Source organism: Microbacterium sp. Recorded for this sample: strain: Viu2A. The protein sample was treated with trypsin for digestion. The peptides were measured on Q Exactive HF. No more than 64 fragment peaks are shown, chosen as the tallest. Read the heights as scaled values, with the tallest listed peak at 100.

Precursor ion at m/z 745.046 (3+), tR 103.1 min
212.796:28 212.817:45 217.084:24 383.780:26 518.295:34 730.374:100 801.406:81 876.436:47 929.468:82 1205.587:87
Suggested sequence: SRFEWGLITDVQAPDLETR
P(correct): 0.90
Mods: none; Formula: C99H153N27O32; Calculated monoisotopic mass: 2232.1175 Da; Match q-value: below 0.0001; Order not shown by the fragments: S1-L7, I8-D10, P14-D15, L16-R19
Assignments: int. TD = 217.084; y4 = 518.295; y6 = 730.374; y7 = 801.406; b7 = 876.436; y8 = 929.468; b10 = 1205.587